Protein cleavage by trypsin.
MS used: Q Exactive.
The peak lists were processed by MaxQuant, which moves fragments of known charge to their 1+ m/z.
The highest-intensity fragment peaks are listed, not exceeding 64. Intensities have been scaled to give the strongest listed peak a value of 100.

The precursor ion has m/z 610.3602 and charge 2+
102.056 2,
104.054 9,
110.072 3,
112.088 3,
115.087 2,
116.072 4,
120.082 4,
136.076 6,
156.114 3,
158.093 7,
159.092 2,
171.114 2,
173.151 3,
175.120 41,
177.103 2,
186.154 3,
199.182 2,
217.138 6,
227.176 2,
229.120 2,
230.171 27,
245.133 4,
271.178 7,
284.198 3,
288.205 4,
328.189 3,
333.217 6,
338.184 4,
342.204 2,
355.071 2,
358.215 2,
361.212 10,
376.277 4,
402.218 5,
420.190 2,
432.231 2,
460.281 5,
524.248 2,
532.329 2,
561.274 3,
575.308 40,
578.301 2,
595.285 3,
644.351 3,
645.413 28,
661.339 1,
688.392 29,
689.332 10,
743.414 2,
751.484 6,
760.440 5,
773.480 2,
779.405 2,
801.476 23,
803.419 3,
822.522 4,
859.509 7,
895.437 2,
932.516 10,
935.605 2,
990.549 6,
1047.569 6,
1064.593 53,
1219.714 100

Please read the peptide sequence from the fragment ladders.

Precursor m/z 610.3602, charge 2+, neutral mass 1218.706 Da.

y series (read from the C-terminus; start 19.018, water plus a proton):
y1 175.120: +156.102 = R
y2 288.205: +113.085 = L/I
y4 532.329: +244.124 = possibly F + P, or L/I + M
y5 645.413: +113.084 = L/I
y6 760.440: +115.027 = D
y7 859.509: +99.069 = V
Interval from the last y ion to the full peptide (MH+): 360.20 = M with the terminal +229.16

The b series is read from the N-terminus and starts from a proton (1.007):
b1 361.212: +360.205 = M with the terminal +229.16
b2 460.281: +99.069 = V
b3 575.308: +115.027 = D
b4 688.392: +113.084 = L/I
b5 801.476: +113.084 = L/I
b6 932.516: +131.040 = M
Interval from the last b ion to the full peptide (MH+ less H2O): 269.19 = possibly L/I + R

Result: [TMT6plex]-MVDIIMIR, 1218.703 Da (calculated). The masses do not tell L from I, so that choice is not read from the ladders.

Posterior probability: 99%
Fragment matches:
y1+: 175.120
y2+: 288.205
y4+: 532.329
y5+: 645.413
y6+: 760.440
y7+: 859.509
b1+: 361.212
b2+: 460.281
b3+: 575.308
b4+: 688.392
b5+: 801.476
b6+: 932.516
y1-NH3+: 158.093
y2-NH3+: 271.178
y3-NH3+: 402.218
y6-NH3+: 743.414
a1+: 333.217
a5+: 773.480
precursor+: 1219.714
internal II-CO: 199.182
internal IM-CO: 217.138
internal II: 227.176
internal DI: 229.120
internal IM: 245.133
internal VDI: 328.189
internal DII: 342.204
internal IIM: 358.215
M immonium: 104.054
R-NH3 immonium: 112.088
intact tag: 230.171